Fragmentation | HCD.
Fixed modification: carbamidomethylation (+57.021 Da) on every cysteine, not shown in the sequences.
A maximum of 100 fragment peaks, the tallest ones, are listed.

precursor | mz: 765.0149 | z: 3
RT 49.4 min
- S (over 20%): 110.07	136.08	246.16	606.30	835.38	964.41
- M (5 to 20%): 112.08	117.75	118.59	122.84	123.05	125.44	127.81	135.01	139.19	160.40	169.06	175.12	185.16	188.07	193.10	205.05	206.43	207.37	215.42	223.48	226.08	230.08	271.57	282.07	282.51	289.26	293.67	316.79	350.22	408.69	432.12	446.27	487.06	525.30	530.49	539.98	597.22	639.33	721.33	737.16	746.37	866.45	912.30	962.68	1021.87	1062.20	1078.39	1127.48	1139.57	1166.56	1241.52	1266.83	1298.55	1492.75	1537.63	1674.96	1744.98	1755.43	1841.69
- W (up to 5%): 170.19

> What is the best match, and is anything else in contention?
IVHTGMLNEGGGYENDCSIAR (confidence 99%)

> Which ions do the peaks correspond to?
Imm-Y at 136.08, y7 at 835.38, y8 at 964.41, y2 at 246.16, Imm-H at 110.07, y5 at 606.30, y1 at 175.12, b6 at 639.33, y6 at 721.33, b12 at 1166.56, b3 at 350.22, y4 at 446.27, y12 at 1298.55, y9 at 1127.48, a2 at 185.16, y11 at 1241.52, b8 at 866.45, internal ND at 230.08

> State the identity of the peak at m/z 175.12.
m/z 175.12 corresponds to y1, i.e. the last residue (R), charge 1+.

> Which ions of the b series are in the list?
b3, b6, b8 and b12.

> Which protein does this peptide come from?
Pyruvate dehydrogenase phosphatase regulatory subunit, mitochondrial (PDPR, Q8NCN5), residues 560 to 580.